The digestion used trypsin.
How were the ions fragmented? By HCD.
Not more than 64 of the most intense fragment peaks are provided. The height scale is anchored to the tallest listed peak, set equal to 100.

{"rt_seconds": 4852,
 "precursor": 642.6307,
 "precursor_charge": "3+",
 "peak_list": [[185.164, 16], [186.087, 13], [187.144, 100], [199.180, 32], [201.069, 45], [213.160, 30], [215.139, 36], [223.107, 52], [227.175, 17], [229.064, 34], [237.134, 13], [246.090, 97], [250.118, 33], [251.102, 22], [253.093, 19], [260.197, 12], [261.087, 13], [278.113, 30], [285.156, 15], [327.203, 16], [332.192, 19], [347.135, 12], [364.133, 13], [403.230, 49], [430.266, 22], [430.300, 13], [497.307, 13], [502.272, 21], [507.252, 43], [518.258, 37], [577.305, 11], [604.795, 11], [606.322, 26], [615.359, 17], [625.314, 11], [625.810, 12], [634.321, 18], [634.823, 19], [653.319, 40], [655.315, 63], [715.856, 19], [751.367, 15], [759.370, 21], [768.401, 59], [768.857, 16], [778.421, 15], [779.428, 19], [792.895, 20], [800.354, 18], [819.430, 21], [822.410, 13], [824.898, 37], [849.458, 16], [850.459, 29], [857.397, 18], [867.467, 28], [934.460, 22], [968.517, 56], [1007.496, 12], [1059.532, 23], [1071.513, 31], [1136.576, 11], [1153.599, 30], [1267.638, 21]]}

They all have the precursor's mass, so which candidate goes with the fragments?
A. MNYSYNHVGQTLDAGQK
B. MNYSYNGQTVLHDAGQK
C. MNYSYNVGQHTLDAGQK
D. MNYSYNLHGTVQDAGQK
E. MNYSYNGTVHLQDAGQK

Answer: B
Counting the matched b and y ions gives 10 for A, 14 for B, 10 for C, 10 for D and 10 for E.

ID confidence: 0.99
Annotation: y3 332.19 | y4 403.23 | y5 518.26 | y6 655.32 | y7 768.40 | y8 867.47 | y9 968.52 | y11 1153.60 | y11(2+) 577.31 | y12 1267.64 | y12(2+) 634.32 | y13(2+) 715.86 | y14(2+) 759.37 | b2 246.09 | y7-NH3 751.37 | y8-H2O 849.46 | y11-NH3 1136.58 | y12-H2O(2+) 625.31 | y12-NH3(2+) 625.81 | b2-NH3 229.06 | y12(2+)+i 634.82